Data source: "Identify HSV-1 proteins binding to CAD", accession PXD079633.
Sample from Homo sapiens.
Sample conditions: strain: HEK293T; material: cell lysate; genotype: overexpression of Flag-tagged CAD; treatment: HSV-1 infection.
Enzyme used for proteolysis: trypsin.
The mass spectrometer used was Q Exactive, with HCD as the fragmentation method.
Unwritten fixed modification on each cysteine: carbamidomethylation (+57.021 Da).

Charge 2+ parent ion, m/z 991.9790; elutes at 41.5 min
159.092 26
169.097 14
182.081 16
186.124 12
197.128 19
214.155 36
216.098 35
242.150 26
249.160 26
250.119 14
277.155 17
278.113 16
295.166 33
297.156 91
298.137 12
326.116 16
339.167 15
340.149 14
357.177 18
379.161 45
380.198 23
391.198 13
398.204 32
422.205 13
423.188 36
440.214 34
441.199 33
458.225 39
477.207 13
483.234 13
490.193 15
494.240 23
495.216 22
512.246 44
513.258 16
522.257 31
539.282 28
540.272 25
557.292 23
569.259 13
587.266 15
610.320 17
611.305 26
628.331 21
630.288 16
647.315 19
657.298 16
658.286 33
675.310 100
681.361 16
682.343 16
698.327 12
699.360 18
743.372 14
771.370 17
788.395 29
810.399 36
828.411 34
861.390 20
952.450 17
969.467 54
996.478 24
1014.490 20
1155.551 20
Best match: QIDTVAAEWPAQTNYLY 90% or QIDTVAAEWPAQTYNLY 10%
Modified residues: none; Theoretical neutral mass: 1981.9422 Da; Error: +0.7 ppm; Share of listed intensity explained: 69%; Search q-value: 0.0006; From protein: Multifunctional protein CAD (CAD, P27708); Organism: Homo sapiens
Interpreted peaks, assuming the first:
159.092 26 imm. W
169.097 14 int PA
182.081 16 y1
186.124 12 ?
197.128 19 ?
214.155 36 a2
216.098 35 int TN
242.150 26 b2
249.160 26 ?
250.119 14 int NY-CO
277.155 17 y2-H2O
278.113 16 int NY
295.166 33 y2
297.156 91 int PAQ
298.137 12 ?
326.116 16 ?
339.167 15 b3-H2O
340.149 14 b3-NH3
357.177 18 b3
379.161 45 int TNY
380.198 23 ?
391.198 13 int NYL
398.204 32 int PAQT
422.205 13 ?
423.188 36 ?
440.214 34 b4-H2O
441.199 33 b4-NH3
458.225 39 b4
477.207 13 ?
483.234 13 int WPAQ
490.193 15 ?
494.240 23 ?
495.216 22 ?
512.246 44 int PAQTN
513.258 16 ?
522.257 31 ?
539.282 28 b5-H2O
540.272 25 b5-NH3
557.292 23 b5
569.259 13 ?
587.266 15 ?
610.320 17 b6-H2O
611.305 26 b6-NH3
628.331 21 b6
630.288 16 ?
647.315 19 ?
657.298 16 ?
658.286 33 ?
675.310 100 int PAQTNY
681.361 16 b7-H2O
682.343 16 b7-NH3
698.327 12 ?
699.360 18 ?
743.372 14 ?
771.370 17 ?
788.395 29 ?
810.399 36 b8-H2O
828.411 34 b8
861.390 20 ?
952.450 17 y8-NH3
969.467 54 y8
996.478 24 b9-H2O
1014.490 20 b9
1155.551 20 y9